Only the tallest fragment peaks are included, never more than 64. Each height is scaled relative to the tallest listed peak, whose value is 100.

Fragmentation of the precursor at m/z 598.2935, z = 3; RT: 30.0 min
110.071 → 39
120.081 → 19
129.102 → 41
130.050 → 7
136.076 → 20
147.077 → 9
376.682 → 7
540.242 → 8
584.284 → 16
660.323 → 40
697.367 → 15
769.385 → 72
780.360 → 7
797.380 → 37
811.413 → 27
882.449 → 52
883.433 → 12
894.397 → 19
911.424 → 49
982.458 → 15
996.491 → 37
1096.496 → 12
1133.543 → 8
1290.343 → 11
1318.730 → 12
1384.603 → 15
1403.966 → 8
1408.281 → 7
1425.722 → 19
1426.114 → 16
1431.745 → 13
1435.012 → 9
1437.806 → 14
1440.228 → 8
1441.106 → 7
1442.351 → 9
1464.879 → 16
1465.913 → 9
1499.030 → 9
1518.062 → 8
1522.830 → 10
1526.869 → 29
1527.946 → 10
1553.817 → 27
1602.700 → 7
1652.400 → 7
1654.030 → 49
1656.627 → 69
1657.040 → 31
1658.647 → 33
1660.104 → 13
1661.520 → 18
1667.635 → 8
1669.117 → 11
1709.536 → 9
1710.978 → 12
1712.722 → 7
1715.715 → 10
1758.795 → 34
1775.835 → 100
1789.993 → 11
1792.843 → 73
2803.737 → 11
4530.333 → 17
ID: GGGRAFNHNANLFRFD [fairly confident, 90%]
Mods: none; Elemental formula: C79H113N27O22; Calculated monoisotopic mass: 1791.8553 Da; Error: +1.9 ppm; Matched intensity: 36%; From protein: Neuropeptide-Like Protein (nlp-9, H2KZL2); Residues: 77-92; Measured neutral mass: 1791.859 Da; Stretches of unproven order: G1-N7, F13-D16
Annotation:
110.071 → 39 = imm H
120.081 → 19 = imm F
129.102 → 41 = ?
130.050 → 7 = ?
136.076 → 20 = ?
147.077 → 9 = ?
376.682 → 7 = ?
540.242 → 8 = b(11)-NH3++
584.284 → 16 = y(4)+
660.323 → 40 = b(7)+
697.367 → 15 = y(5)+
769.385 → 72 = a(8)+
780.360 → 7 = b(8)-NH3+
797.380 → 37 = b(8)+
811.413 → 27 = y(6)+
882.449 → 52 = y(7)+
883.433 → 12 = a(9)+
894.397 → 19 = b(9)-NH3+
911.424 → 49 = b(9)+
982.458 → 15 = b(10)+
996.491 → 37 = y(8)+
1096.496 → 12 = b(11)+
1133.543 → 8 = y(9)+
1290.343 → 11 = ?
1318.730 → 12 = ?
1384.603 → 15 = ?
1403.966 → 8 = ?
1408.281 → 7 = ?
1425.722 → 19 = ?
1426.114 → 16 = ?
1431.745 → 13 = ?
1435.012 → 9 = ?
1437.806 → 14 = ?
1440.228 → 8 = ?
1441.106 → 7 = ?
1442.351 → 9 = ?
1464.879 → 16 = ?
1465.913 → 9 = ?
1499.030 → 9 = ?
1518.062 → 8 = ?
1522.830 → 10 = ?
1526.869 → 29 = ?
1527.946 → 10 = ?
1553.817 → 27 = ?
1602.700 → 7 = ?
1652.400 → 7 = ?
1654.030 → 49 = ?
1656.627 → 69 = ?
1657.040 → 31 = ?
1658.647 → 33 = ?
1660.104 → 13 = ?
1661.520 → 18 = ?
1667.635 → 8 = ?
1669.117 → 11 = ?
1709.536 → 9 = ?
1710.978 → 12 = ?
1712.722 → 7 = ?
1715.715 → 10 = ?
1758.795 → 34 = ?
1775.835 → 100 = ?
1789.993 → 11 = ?
1792.843 → 73 = ?
2803.737 → 11 = ?
4530.333 → 17 = ?

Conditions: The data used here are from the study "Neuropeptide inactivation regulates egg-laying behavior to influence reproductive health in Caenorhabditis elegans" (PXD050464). Source species: Caenorhabditis elegans. Day 2 adult hermaphrodites homogenized in methanol/water/acetic acid, sonicated, hexane delipidated, G-10 size exclusion (>700 Da), C18 desalted; nanoLC C18 gradient on Q Exactive Plus, data-dependent Top10 HCD. Sample conditions: material: whole worms (adult hermaphrodites); time: day 2 adult; extract: acidified methanol, hexane delipidated, size-exclusion >700 Da, C18 desalted (endogenous peptides). No enzymatic digestion preceded the measurement of these peptides.